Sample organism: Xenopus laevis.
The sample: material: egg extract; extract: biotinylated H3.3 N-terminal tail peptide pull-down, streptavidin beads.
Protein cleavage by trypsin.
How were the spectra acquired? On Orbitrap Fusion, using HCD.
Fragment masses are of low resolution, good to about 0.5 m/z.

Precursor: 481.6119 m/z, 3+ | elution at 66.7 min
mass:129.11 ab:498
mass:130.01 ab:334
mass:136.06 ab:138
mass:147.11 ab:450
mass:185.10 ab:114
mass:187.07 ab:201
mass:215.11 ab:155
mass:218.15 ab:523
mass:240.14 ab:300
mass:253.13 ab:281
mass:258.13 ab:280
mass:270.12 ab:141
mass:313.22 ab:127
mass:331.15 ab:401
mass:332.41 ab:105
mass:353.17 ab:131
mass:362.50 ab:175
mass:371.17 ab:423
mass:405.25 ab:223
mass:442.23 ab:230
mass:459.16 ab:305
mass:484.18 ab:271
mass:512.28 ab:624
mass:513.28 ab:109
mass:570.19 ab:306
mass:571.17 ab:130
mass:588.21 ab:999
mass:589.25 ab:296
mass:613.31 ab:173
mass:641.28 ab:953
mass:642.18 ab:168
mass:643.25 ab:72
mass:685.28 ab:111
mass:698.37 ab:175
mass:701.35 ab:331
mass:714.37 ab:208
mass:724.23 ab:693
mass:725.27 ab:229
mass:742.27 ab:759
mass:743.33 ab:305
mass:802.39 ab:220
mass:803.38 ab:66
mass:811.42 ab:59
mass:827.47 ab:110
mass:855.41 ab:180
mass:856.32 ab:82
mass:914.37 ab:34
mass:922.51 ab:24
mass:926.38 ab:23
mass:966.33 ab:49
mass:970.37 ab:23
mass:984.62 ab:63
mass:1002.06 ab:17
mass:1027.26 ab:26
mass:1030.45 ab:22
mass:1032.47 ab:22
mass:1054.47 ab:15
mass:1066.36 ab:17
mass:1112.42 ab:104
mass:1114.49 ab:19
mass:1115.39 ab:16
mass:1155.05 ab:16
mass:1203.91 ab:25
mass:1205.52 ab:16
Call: LRLEETLEQLAK (very high, 99%)
PTMs: none | Elemental formula: C63H111N17O21 | Monoisotopic mass: 1441.8140 Da | Mass error: -0.1 ppm | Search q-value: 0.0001 | Measured neutral mass: 1441.814 Da
Annotation: [(147.11, "y1"), (218.15, "y2"), (331.15, "y3"), (459.16, "y4"), (588.21, "y5"), (701.35, "y6"), (802.39, "y7"), (270.12, "b2"), (136.06, "b2(2+)"), (512.28, "b4"), (641.28, "b5"), (742.27, "b6"), (855.41, "b7"), (984.62, "b8"), (1112.42, "b9"), (129.11, "y1-18"), (313.22, "y3-18"), (442.23, "y4-17"), (914.37, "y8-17"), (253.13, "b2-17"), (613.31, "b10(2+) or a5"), (513.28, "b4 iso1"), (589.25, "y5 iso1"), (642.18, "b5 iso1"), (743.33, "b6 iso1"), (803.38, "y7 iso1"), (856.32, "b7 iso1")]